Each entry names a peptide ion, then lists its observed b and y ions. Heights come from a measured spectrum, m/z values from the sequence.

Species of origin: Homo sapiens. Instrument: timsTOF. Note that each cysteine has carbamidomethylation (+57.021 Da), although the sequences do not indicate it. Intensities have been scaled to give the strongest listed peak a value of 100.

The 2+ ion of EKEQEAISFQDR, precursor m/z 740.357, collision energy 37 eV
387.1874, 80 <b3>; 515.2460, 62 <b4>; 565.2729, 36 <y4>; 644.2886, 38 <b5>; 652.3049, 100 <y5>;
765.3890, 58 <y6>; 828.4098, 76 <b7>; 836.4261, 58 <y7>; 915.4418, 50 <b8>; 965.4687, 94 <y8>;
1093.5272, 35 <y9>; 1222.5698, 51 <y10>

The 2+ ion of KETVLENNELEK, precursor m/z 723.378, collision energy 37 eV
258.1448, 65 <b2>; 458.2609, 96 <b4>; 518.2820, 32 <y4>; 746.3679, 81 <y6>; 875.4105, 54 <y7>;
928.4734, 12 <b8>; 988.4946, 100 <y8>; 1170.6001, 37 <b10>; 1188.6107, 68 <y10>; 1299.6427, 35 <b11>

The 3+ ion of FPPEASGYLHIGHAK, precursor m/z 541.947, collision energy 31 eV
331.6903, 87 <y6(2+)>; 342.1812, 100 <b3>; 412.2303, 41 <y4>; 469.7640, 31 <y8(2+)>; 525.3143, 53 <y5>;
541.7907, 59 <y10(2+)>; 542.2609, 64 <b5>; 635.3168, 58 <b12(2+)>; 641.8306, 52 <y12(2+)>; 662.3733, 68 <y6>;
690.3569, 44 <y13(2+)>; 775.4573, 94 <y7>; 995.5421, 37 <y9>; 1082.5741, 18 <y10>; 1153.6113, 23 <y11>

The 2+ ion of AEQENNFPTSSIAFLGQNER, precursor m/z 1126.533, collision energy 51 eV
329.1456, 46 <b3>; 546.2631, 40 <y4>; 572.2311, 65 <b5>; 603.2845, 69 <y5>; 686.2740, 51 <b6>;
716.3686, 63 <y6>; 833.3424, 100 <b7>; 863.4370, 70 <y7>; 934.4741, 52 <y8>; 1031.4429, 16 <b9>;
1047.5582, 40 <y9>; 1134.5902, 27 <y10>; 1318.5909, 50 <b12>

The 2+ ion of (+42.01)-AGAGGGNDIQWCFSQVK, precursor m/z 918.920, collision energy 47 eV
242.1135, 18 <b3>; 246.1812, 41 <y2>; 299.1350, 25 <b4>; 356.1565, 31 <b5>; 374.2398, 39 <y3>;
413.1779, 19 <b6>; 461.2718, 100 <y4>; 527.2208, 20 <b7>; 608.3402, 10 <y5>; 642.2478, 29 <b8>;
755.3318, 14 <b9>; 768.3709, 30 <y6>; 883.3904, 16 <b10>; 954.4502, 27 <y7>; 1069.4697, 18 <b11>;
1082.5088, 24 <y8>; 1195.5929, 14 <y9>; 1310.6198, 26 <y10>; 1481.6842, 8 <y12>

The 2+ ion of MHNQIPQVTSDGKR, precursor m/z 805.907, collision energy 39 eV
269.1067, 92 <b2>; 360.2354, 53 <y3>; 511.2082, 100 <b4>; 562.2944, 46 <y5>; 624.2922, 51 <b5>;
663.3420, 42 <y6>; 948.4720, 41 <b8>; 987.5218, 51 <y9>; 1100.6058, 48 <y10>; 1228.6644, 38 <y11>

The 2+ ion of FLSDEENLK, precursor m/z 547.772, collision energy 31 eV
261.1598, 49 <b2>; 374.2398, 57 <y3>; 503.2824, 50 <y4>; 632.3250, 51 <y5>; 721.3039, 33 <b6>;
747.3519, 26 <y6>; 834.3840, 100 <y7>; 835.3469, 31 <b7>; 947.4680, 46 <y8>

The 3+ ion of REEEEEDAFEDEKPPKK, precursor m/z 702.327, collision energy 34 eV
485.7638, 100 <y8(2+)>; 673.2787, 50 <b5>; 802.3214, 44 <b6>; 917.3483, 48 <b7>; 970.5204, 57 <y8>;
979.9343, 91 <b16(2+)>; 988.3854, 75 <b8>; 1117.5887, 21 <y9>

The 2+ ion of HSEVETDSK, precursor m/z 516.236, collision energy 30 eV
225.0982, 100 <b2>; 450.2195, 44 <y4>; 453.2092, 62 <b4>; 579.2620, 68 <y5>; 798.3264, 38 <b7>;
807.3730, 43 <y7>; 894.4051, 59 <y8>

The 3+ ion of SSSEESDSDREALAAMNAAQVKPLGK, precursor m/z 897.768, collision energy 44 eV
317.2183, 7 <y3>; 391.1460, 68 <b4>; 414.2711, 100 <y4>; 420.7687, 71 <y8(2+)>; 542.3661, 43 <y5>;
614.3475, 55 <y12(2+)>; 640.7473, 57 <b12(2+)>; 641.4344, 51 <y6>; 697.2893, 61 <b13(2+)>; 769.4930, 33 <y7>;
833.8467, 71 <b16(2+)>; 840.5302, 72 <y8>; 911.5673, 37 <y9>; 926.3867, 54 <b18(2+)>; 985.5280, 17 <y19(2+)>;
1025.6102, 51 <y10>; 1025.9346, 43 <b20(2+)>; 1043.0415, 55 <y20(2+)>; 1156.6506, 25 <y11>; 1280.4873, 27 <b12>

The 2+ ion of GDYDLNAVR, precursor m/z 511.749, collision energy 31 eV
336.1190, 29 <b3>; 345.2245, 59 <y3>; 451.1460, 37 <b4>; 459.2674, 41 <y4>; 564.2300, 37 <b5>;
572.3515, 100 <y5>; 687.3784, 92 <y6>; 850.4418, 26 <y7>

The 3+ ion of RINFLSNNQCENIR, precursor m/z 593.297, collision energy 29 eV
288.2030, 78 <y2>; 322.6976, 46 <b5(2+)>; 366.2136, 9 <b6(2+)>; 384.2354, 77 <b3>; 402.2459, 48 <y3>;
531.2885, 41 <y4>; 531.3038, 94 <b4>; 544.2858, 55 <b9(2+)>; 567.7515, 75 <y9(2+)>; 624.3011, 51 <b10(2+)>;
644.3879, 100 <b5>; 691.3192, 72 <y5>; 731.4199, 62 <b6>; 819.3777, 70 <y6>; 845.4628, 54 <b7>;
933.4207, 70 <y7>; 959.5057, 81 <b8>; 1047.4636, 18 <y8>